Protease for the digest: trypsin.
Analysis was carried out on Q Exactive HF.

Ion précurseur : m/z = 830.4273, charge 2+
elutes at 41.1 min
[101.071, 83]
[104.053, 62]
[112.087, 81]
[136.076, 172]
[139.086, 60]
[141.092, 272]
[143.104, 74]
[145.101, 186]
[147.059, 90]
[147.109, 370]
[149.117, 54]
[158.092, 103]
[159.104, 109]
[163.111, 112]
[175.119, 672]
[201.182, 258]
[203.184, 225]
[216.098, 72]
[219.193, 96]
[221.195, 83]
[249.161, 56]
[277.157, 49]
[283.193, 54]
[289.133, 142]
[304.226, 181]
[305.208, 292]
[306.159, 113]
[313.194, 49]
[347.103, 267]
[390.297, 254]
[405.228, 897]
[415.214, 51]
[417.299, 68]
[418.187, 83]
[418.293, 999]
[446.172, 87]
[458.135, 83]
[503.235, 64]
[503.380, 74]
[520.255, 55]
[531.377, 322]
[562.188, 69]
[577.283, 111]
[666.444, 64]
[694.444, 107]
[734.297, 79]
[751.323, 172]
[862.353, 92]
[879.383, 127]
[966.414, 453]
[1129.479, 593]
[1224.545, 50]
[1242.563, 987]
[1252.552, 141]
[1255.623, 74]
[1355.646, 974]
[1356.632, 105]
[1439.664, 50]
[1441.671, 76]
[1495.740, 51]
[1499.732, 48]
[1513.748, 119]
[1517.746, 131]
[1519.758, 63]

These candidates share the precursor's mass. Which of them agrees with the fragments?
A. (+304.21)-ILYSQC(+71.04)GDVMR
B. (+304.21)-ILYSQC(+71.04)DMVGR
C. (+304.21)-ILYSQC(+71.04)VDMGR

A
Totals of matched b and y ions: 14 for A, 10 for B and 10 for C.

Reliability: good
Explained peaks: 418.293 is b1, 1242.563 is y10, 405.228 is y3, 175.119 is y1, 1129.479 is y9, 966.414 is y8, 531.377 is b2, 347.103 is C(+71.04)GD internal, 390.297 is a1, 136.076 is immonium Y, 751.323 is y6, 289.133 is y2-NH3, 879.383 is y7, 306.159 is y2, 577.283 is y5, 694.444 is b3, 158.092 is y1-NH3, 862.353 is y7-NH3, 446.172 is C(+71.04)GDV internal, 101.071 is immonium Q, 112.087 is immonium R-NH3, 734.297 is y6-NH3, 1255.623 is b8, 503.380 is a2, 216.098 is SQ internal, 666.444 is a3, 503.235 is y4-NH3, 104.053 is immonium M, 249.161 is LY-CO internal, 520.255 is y4, 1224.545 is y10-H2O, 277.157 is LY internal